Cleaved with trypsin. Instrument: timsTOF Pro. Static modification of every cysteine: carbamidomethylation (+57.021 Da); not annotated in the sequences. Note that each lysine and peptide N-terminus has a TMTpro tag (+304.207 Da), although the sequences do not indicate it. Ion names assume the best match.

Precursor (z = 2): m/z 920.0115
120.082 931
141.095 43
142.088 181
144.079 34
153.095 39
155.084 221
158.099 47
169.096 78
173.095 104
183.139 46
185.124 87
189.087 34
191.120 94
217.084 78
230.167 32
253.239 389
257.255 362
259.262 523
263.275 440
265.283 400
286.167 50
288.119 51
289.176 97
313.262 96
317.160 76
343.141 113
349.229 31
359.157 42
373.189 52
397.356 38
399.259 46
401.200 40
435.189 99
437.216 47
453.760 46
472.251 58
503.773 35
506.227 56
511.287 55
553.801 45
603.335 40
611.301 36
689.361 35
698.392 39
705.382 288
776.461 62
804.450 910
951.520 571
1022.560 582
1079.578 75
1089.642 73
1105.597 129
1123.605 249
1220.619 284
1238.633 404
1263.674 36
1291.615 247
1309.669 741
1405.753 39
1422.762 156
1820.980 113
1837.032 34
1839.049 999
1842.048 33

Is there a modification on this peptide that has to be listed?
Nope.

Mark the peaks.
immonium F 120.082
int ATD 288.119
int ATDA 359.157
y4-H2O 399.259
int TDAI 401.200
int FATD 435.189
b4 705.382
a5 776.461
b5 804.450
b6 951.520
b7 1022.560
b8-H2O 1105.597
b8 1123.605
b9-H2O 1220.619
b9 1238.633
b10 1309.669
b11 1422.762

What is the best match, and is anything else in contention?
TQGNVFATDAILATL
How sure: confident, 99%

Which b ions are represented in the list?
b4, b5, b6, b7, b8, b9, b10 and b11.

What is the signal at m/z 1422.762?
m/z 1422.762 is due to b11, that is, the first 11 residues (TQGNVFATDAI), charge 1+.

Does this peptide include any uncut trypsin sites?
None present.

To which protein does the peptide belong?
Eukaryotic translation initiation factor 3 subunit D (Eif3d, A0A061IEG5), residues 241 to 255.